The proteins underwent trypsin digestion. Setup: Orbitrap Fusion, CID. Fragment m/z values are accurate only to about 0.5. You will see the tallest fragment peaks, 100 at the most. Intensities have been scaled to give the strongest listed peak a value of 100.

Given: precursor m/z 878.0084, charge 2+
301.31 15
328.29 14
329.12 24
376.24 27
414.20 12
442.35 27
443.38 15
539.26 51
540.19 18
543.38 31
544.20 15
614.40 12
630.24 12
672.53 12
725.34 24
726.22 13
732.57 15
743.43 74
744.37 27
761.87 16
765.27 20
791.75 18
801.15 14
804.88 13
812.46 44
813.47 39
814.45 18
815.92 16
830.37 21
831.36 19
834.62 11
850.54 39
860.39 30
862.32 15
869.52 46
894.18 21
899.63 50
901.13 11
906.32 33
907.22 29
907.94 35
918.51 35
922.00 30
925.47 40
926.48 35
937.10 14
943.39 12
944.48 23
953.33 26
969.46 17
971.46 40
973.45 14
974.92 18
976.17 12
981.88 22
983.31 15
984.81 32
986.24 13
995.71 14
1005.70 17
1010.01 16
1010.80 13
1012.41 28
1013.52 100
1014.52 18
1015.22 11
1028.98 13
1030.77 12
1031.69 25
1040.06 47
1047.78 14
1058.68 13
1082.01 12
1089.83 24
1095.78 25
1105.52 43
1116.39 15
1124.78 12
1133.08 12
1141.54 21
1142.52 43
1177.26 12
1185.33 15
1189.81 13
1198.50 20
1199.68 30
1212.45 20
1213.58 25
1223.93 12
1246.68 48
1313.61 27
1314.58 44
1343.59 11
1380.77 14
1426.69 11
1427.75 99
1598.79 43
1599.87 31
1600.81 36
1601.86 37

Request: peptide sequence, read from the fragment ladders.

A precursor at m/z 878.0084 with charge 2+ means a neutral mass of 1754.002 Da.

Beginning at water plus a proton (19.018), read the y ions from the C-terminus:
y1 376.24: +357.22 = K(+229.16)
y2 539.26: +163.02 = Y
y3 725.34: +186.08 = W
y4 812.46: +87.12 = S
y5 925.47: +113.01 = L/I
y6 1012.41: +86.94 = S
y7 1141.54: +129.13 = E
y9 1313.61: +172.07 = a gap that fits A + T, or D + G (order open)
y10 1426.69: +113.08 = L/I
From the last y ion to the intact peptide (MH+): 328.32 = V with the terminal +229.16

Take a proton (1.007) as the start and read the b series from the N-terminus:
b1 329.12: +328.11 = V with the terminal +229.16
b2 442.35: +113.23 = L/I
b3 543.38: +101.03 = T
b4 614.40: +71.02 = A
b5 743.43: +129.03 = E
b6 830.37: +86.94 = S

The peptide [+229.1629]-VLTAESLSWYK[+229.1629] is the match, with a theoretical mass of 1754.002 Da. Caveat: nothing in these steps tells L from I.

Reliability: firm, 99%
Peak annotations: 301.31 a1, 329.12 b1, 376.24 y1, 442.35 b2, 539.26 y2, 540.19 y2 isotope, 543.38 b3, 544.20 b3 isotope, 614.40 b4, 725.34 y3, 726.22 y3 isotope, 743.43 b5, 744.37 b5 isotope, 812.46 y4, 830.37 b6, 925.47 y5, 1012.41 y6, 1141.54 y7, 1313.61 y9, 1426.69 y10